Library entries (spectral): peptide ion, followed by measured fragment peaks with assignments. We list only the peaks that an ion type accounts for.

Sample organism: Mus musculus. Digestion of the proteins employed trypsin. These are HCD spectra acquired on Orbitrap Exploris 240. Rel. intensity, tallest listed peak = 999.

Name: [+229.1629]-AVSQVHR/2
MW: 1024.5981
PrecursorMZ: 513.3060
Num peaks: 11
110.071 999 Imm-H
112.087 174 Imm-R-NH3
158.092 239 y(1)-NH3
175.119 798 y(1)
230.170 959 tag ion
273.212 87 a(1)
295.151 101 y(2)-NH3
487.308 73 b(3)
539.310 90 y(4)
615.366 193 b(4)
714.437 124 b(5)
Est. probability: 90%

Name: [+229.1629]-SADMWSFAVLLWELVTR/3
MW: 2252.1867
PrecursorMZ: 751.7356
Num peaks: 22
120.081 999 Imm-F
159.092 266 Imm-W
175.119 95 y(1)
276.167 124 y(2)
316.129 100 int WE
375.235 117 y(3)
429.213 101 int LWE
488.319 201 y(4)
503.265 286 b(3)
617.362 284 y(5)
634.307 394 b(4)
803.441 511 y(6)
820.384 245 b(5)
889.406 497 b(6)-H2O
907.417 405 b(6)
916.525 193 y(7)
1029.609 358 y(8)
1054.485 94 b(7)
1055.482 115 b(7)+i
1125.524 214 b(8)
1128.675 127 y(9)
1224.593 141 b(9)
Est. probability: 99%

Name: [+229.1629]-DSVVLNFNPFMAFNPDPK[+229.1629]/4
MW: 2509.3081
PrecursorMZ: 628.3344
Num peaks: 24
120.081 544 Imm-F
185.092 39 int PD-CO
213.087 144 int PD
217.134 101 int PF-CO
228.134 53 int LN
230.169 199 tag ion
234.123 40 int NF-CO
237.168 157 y(2)^2
245.128 134 int PF
262.119 82 int NF
343.208 57 y(4)^2
376.169 70 int PFM
376.275 156 y(1)
432.229 67 b(2)
447.206 64 int PFMA
473.329 999 y(2)
531.297 254 b(3)
602.372 42 a(4)
630.366 364 b(4)
685.410 74 y(4)
743.448 191 b(5)
857.495 203 b(6)
1004.561 80 b(7)
1118.605 82 b(8)
Est. probability: 99%

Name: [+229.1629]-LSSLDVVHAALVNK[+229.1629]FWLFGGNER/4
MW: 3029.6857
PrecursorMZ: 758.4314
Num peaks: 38
110.071 999 Imm-H
120.081 117 Imm-F
175.119 110 y(1)
181.108 55 int HA-CO
209.103 148 int HA
230.170 194 tag ion
237.135 40 int VH
280.141 43 int HAA
308.172 31 int VHA
343.254 60 b(1)
430.286 33 b(2)
517.319 81 b(3)
532.247 72 y(5)
540.816 195 b(8)^2
576.335 123 b(9)^2
611.852 98 b(10)^2
612.354 99 b(10)^2+i
630.402 62 b(4)
679.315 111 y(6)
696.715 54 y(16)^3
741.908 32 y(10)^2
742.410 35 y(10)^2+i
745.429 904 b(5)
792.399 87 y(7)
798.928 111 y(11)^2
816.504 35 a(6)
844.498 534 b(6)
848.462 143 y(12)^2
905.003 144 y(13)^2
915.572 44 a(7)
940.522 338 y(14)^2
943.566 545 b(7)
976.041 372 y(15)^2
978.479 108 y(8)
1044.569 147 y(16)^2
1094.105 36 y(17)^2
1125.547 91 y(9)
1596.848 51 y(11)
Est. probability: 99%

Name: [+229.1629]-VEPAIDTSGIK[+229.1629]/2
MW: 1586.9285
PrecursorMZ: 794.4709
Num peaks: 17
230.170 999 tag ion
301.243 144 a(1)
329.238 157 b(1)
376.275 419 y(1)
430.285 100 a(2)
458.281 250 b(2)
489.359 98 y(2)
546.380 58 y(3)
626.372 52 b(4)
633.412 50 y(4)
734.461 128 y(5)
785.465 57 precursor-H2O^2
849.487 94 y(6)
854.484 72 b(6)
1099.578 56 b(9)
1130.662 164 y(9)
1259.702 71 y(10)
Est. probability: 99%